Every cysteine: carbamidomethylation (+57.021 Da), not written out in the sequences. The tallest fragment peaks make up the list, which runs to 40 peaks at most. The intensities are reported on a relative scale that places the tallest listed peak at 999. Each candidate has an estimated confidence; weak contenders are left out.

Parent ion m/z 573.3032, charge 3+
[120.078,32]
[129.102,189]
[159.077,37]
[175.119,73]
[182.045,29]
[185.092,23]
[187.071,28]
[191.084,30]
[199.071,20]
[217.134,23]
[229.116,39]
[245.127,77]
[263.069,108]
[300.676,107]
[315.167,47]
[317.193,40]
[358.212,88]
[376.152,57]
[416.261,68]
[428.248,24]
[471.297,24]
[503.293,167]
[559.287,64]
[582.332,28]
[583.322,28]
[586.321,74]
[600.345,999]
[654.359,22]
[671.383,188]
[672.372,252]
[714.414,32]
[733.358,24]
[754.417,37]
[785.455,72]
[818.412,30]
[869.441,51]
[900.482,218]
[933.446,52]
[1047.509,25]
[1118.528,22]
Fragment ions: y1 +R 175.119, y3 +AA 317.193, y4 +V 416.261, y5 +S 503.293, y6 +P 600.345, y6++ 300.676, y7 +A 671.383, y8 +M(ox) 818.412, y9 +D 933.446, b2 +DA 187.071, b3 +K 315.167, b5 +PF 559.287, b6 +I 672.372, b7 +L 785.455, b8 +D 900.482, b9 +M(ox) 1047.509, y6-H2O 582.332, y6-NH3 583.322, y8-CH4SO 754.417, y9-CH4SO 869.441, b6-H2O 654.359, a2 159.077, PS internal 185.092, PF-CO internal 217.134, LD internal 229.116, PF internal 245.127, DM(ox) internal 263.069, PFI internal 358.212, LDM(ox) internal 376.152, PFIL internal 471.297, PFILD internal 586.321, PFILDM(ox) internal 733.358
What it could be: {"DAKPFILDM(ox)APSVAAR": "near certain"}
Formula: C76H124N20O23S
Calculated monoisotopic mass: 1716.8869 Da
Precursor error: +0.5 ppm
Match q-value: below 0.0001
Protein match: Malate/L-lactate dehydrogenase (SMACR_03300, A0A8S9A4Q1)
Order not fixed by the main ion series: D1-A2, P4-F5

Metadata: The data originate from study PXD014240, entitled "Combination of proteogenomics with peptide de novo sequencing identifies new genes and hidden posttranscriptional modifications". Sample species: Sordaria macrospora. Sample conditions: strain: R19027 (wild type); genotype: wild type; genome: PRJNA391581; material: mycelium; time: 7 days; medium: BMM liquid medium; method: trypsin digestion, pH 8. Proteins were cut into peptides with trypsin.